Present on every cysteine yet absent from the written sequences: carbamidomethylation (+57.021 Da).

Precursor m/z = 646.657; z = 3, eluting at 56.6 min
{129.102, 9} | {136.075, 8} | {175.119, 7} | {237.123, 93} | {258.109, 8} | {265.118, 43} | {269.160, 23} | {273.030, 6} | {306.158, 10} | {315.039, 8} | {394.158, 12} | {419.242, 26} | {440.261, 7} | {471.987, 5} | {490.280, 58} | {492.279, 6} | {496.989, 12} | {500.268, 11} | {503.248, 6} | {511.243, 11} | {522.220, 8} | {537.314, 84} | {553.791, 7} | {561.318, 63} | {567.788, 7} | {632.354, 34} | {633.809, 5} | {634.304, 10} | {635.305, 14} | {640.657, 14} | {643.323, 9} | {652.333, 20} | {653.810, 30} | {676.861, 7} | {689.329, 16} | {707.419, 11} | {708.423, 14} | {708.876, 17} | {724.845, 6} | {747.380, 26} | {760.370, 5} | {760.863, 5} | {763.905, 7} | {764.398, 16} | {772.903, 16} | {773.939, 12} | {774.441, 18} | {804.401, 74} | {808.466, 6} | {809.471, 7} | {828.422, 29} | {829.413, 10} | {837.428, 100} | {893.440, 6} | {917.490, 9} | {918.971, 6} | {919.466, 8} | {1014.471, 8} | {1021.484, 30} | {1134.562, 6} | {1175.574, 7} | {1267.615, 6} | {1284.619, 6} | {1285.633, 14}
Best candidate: TYEQLKEELGDAAAIMR [confident, 99%]
Modified residues: none | Monoisotopic mass: 1936.9564 Da | Matched intensity: 74% | Species: Homo sapiens | Stretches of unproven order: none
Fragment ions: 136.075: immonium Y, 175.119: y1, 237.123: a2, 258.109: internal EQ, 265.118: b2, 306.158: y2, 394.158: b3, 419.242: y3, 490.280: y4, 500.268: internal LKEE, 511.243: b8++, 522.220: b4, 561.318: y5, 567.788: b9++, 632.354: y6, 635.305: b5, 640.657: precursor-H2O+++, 643.323: y12-H2O++, 652.333: y12++, 653.810: b11++, 689.329: b12++, 708.876: y13++, 724.845: b13++, 747.380: y7, 760.370: b14++, 763.905: y14-H2O++, 764.398: y14-NH3++, 772.903: y14++, 804.401: y8, 828.422: y15-H2O++, 837.428: y15++, 917.490: y9, 918.971: y16++, 919.466: y16++ isotope, 1021.484: b8, 1134.562: b9, 1175.574: y11, 1285.633: y12-H2O

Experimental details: The sample analysed here came from Homo sapiens. Digestion of the proteins employed trypsin. Fragmented using HCD.